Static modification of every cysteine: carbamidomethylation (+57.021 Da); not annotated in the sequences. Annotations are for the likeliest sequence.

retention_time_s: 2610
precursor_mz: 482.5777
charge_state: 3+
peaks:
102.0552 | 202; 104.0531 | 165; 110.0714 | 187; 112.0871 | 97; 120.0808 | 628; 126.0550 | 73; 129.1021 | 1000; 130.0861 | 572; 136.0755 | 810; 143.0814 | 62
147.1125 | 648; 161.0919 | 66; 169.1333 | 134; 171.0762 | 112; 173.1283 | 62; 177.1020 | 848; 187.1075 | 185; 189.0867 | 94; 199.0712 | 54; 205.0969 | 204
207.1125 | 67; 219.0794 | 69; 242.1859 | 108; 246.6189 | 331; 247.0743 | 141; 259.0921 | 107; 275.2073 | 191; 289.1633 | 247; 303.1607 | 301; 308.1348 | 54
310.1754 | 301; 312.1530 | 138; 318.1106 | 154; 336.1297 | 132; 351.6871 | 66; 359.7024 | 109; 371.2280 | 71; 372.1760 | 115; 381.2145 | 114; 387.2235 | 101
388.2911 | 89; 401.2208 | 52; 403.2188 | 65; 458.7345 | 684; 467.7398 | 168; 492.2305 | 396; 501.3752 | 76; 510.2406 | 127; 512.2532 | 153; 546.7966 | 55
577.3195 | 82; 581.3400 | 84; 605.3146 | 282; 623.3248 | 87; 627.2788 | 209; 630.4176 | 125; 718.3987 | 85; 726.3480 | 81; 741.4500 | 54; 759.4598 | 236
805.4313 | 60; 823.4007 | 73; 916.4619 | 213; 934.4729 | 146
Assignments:
* 147.11 = y1 +K
* 310.18 = y2 +Y
* 381.21 = y3 +A
* 512.25 = y4 +M
* 627.28 = y5 +D
* 726.35 = y6 +V
* 823.40 = y7 +P
* 546.80 = y9 2+ +RL
* 510.24 = b4
* 623.32 = b5 +L
* 934.47 = b8 +PVD
* 467.74 = b8 2+
* 129.10 = y1-H2O
* 130.09 = y1-NH3
* 199.07 = b2-H2O
* 336.13 = b3-H2O
* 492.23 = b4-H2O
* 246.62 = b4-H2O 2+
* 605.31 = b5-H2O
* 303.16 = b5-H2O 2+
* 351.69 = b6-H2O 2+
* 401.22 = b7-H2O 2+
* 916.46 = b8-H2O
* 458.73 = b8-H2O 2+
* 102.06 = a1
* 189.09 = a2
* 219.08 = DM-CO internal
* 247.07 = DM internal
* 312.15 = PVD internal
* 318.11 = DMA internal
* 104.05 = M immonium
* 110.07 = H immonium
* 112.09 = R-NH3 immonium
* 136.08 = Y immonium
What it could be:
1) ESHRLPVDMAYK - 99%
Molecular formula: C63H100N18O19S
Calculated monoisotopic mass: 1444.7133 Da
Precursor error: -1.4 ppm
Cleavages seen: 9 of 11
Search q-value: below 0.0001
Protein match: Desmoplakin (Dsp, E9Q557)
Location: 2394-2405
Organism: Mus musculus
Measured neutral mass: 1444.711 Da

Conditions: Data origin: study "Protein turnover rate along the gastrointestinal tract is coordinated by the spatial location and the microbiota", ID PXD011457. The sample derives from Mus musculus. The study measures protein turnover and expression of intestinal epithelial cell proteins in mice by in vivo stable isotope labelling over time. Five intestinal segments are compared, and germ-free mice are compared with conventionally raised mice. Experimental condition: fraction: SAX fraction pH 11. Protein cleavage by trypsin. Fragmentation type: HCD.